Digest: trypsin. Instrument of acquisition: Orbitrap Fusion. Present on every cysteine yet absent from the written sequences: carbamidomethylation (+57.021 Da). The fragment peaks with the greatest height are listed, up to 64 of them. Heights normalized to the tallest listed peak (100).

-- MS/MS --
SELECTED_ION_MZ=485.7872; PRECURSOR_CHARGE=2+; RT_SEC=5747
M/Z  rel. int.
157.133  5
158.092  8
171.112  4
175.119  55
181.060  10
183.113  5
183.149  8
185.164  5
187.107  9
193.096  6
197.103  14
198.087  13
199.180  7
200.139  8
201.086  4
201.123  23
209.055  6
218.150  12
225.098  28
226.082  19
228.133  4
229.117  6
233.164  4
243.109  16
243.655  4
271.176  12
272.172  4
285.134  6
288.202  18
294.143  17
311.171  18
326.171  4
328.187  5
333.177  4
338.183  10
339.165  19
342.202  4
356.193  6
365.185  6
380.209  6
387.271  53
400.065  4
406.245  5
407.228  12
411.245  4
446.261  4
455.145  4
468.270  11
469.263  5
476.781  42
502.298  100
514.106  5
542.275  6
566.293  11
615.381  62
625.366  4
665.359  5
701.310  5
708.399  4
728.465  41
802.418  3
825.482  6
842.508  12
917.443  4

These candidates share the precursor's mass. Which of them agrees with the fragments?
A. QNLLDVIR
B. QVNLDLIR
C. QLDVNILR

Candidate A.

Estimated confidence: 0.99
Fragment matches: {"175.119": "y1", "288.202": "y2", "387.271": "y3", "502.298": "y4", "615.381": "y5", "728.465": "y6", "842.508": "y7", "243.109": "b2", "356.193": "b3", "158.092": "y1-NH3", "271.176": "y2-NH3", "825.482": "y7-NH3", "225.098": "b2-H2O", "226.082": "b2-NH3", "338.183": "b3-H2O", "339.165": "b3-NH3", "566.293": "b5-H2O", "665.359": "b6-H2O", "476.781": "precursor-H2O 2+", "200.139": "internal-NL-CO", "228.133": "internal-NL", "328.187": "internal-LDV", "342.202": "internal-LLD"}
Apparently also in the isolation window: DIPPLDYDLVHR, 3+, precursor 484.92. Ions: b2 229.117, b3 326.171, y3 411.245, y6 802.418, y7 917.443